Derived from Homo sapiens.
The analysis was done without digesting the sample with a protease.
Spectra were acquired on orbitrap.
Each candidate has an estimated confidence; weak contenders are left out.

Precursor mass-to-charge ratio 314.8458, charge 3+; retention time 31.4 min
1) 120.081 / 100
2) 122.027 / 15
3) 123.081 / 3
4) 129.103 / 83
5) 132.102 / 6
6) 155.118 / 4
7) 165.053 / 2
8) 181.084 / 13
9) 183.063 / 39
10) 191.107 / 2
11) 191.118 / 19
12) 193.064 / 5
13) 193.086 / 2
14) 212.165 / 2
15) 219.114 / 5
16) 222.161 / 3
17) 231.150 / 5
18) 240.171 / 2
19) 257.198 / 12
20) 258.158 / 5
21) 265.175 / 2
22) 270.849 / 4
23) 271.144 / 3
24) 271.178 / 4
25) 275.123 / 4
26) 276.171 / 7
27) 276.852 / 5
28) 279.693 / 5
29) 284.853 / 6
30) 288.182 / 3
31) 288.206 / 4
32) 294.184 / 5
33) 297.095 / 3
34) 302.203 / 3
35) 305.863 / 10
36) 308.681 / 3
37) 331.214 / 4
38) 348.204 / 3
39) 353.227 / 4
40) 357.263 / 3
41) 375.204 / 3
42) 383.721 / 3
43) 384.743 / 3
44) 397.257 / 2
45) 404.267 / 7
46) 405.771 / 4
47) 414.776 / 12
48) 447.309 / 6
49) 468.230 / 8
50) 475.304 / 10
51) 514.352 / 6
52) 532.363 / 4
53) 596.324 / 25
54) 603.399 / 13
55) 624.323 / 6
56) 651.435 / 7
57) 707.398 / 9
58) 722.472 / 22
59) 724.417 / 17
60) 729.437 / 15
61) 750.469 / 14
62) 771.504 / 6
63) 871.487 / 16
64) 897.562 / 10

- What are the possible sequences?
  AFKKKFAC (99%)

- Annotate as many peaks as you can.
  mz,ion
120.081,imm(F)
596.324,y5
722.472,a6
191.118,a2
724.417,y6
871.487,y7
122.027,y1
750.469,b6
603.399,b5
257.198,internal KK
475.304,b4
707.398,y6-NH3
468.230,y4
276.171,internal FK
404.267,internal FKK
447.309,a4
219.114,b2
193.064,y2
532.363,internal FKKK
302.203,b5++

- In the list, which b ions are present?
  b2, b4, b5 and b6.

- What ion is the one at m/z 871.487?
  mz=871.487; ion=y7; description=the last 7 residues (FKKKFAC), charge 1+

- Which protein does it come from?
  Eukaryotic translation initiation factor 1b (EIF1B, O60739), residues 62 to 69; number of other genes with the same peptide: 1.